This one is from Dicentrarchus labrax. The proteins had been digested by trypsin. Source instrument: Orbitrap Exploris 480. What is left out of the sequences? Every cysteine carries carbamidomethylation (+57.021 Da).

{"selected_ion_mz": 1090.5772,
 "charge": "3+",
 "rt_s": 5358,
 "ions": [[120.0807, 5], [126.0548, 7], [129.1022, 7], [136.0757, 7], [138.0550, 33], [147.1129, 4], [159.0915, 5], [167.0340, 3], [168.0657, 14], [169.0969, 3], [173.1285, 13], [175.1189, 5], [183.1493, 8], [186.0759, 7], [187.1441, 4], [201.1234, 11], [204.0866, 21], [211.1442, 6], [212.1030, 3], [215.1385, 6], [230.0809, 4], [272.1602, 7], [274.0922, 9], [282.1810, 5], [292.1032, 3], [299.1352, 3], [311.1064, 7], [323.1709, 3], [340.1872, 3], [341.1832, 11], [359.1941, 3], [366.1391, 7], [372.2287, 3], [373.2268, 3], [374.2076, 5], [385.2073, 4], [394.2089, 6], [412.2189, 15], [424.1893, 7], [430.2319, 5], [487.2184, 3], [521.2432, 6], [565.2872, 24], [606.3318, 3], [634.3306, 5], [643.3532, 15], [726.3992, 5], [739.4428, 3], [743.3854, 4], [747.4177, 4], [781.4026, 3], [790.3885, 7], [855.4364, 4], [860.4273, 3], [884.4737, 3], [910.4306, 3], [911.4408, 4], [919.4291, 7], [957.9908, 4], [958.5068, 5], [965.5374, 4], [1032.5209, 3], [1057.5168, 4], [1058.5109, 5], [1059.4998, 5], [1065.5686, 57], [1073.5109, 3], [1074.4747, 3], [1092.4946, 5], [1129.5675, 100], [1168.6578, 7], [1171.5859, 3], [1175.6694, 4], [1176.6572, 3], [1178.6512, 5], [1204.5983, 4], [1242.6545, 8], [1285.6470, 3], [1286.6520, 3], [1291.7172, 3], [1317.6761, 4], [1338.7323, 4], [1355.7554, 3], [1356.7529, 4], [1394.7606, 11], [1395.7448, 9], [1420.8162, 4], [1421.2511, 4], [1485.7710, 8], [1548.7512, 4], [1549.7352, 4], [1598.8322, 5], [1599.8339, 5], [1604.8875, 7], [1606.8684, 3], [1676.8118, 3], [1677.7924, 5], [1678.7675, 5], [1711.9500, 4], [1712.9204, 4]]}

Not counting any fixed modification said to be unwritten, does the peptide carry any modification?
Yes, the peptide has oxidation on M18 and oxidation on M24.

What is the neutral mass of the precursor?
3268.710 Da, which is the difference m/z − 1.00728 multiplied by 3.

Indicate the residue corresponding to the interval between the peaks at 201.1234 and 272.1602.
That is a gap of 71.0368, so it matches alanine (A) (residue mass 71.0371).

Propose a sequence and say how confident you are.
{"SIASAPALIKSEPEPIYM[Oxidation]LIPLEM[Oxidation]PSANVR": 0.99}

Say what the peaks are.
immonium Y (136.0757), internal AP (169.0969), a2 (173.1285), y1 (175.1189), internal PI-CO (183.1493), b2 (201.1234), internal PI (211.1442), b3 (272.1602), internal PAL (282.1810), internal YM[Oxidation] (311.1064), internal EPI (340.1872), b4-H2O (341.1832), b4 (359.1941), internal PIY (374.2076), b5-H2O (412.2189), internal IYM[Oxidation] (424.1893), b5 (430.2319), internal PLEM[Oxidation] (487.2184), internal PIYM[Oxidation] (521.2432), y10++ (565.2872), internal PIYM[Oxidation]L (634.3306), y6 (643.3532), y7 (790.3885), y8-CH4SO (855.4364), b17++ (884.4737), y8 (919.4291), b18++ (957.9908), y9 (1032.5209), y10-CH4SO (1065.5686), y10 (1129.5675), b12 (1168.6578), y11-CH4SO (1178.6512), y11 (1242.6545), b14 (1394.7606), b16 (1604.8875)

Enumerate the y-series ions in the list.
y1, y6, y7, y8, y9, y10 and y11.

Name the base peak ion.
The identity of the m/z 1129.5675 peak is y10: the last 10 residues (PLEMPSANVR), charge 1+.

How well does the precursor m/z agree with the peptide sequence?
Referenced to the computed m/z of 1090.5769, the error is +0.3 ppm.

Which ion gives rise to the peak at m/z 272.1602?
The ion observed at m/z 272.1602 is b3. It represents the first 3 residues (SIA), charge 1+.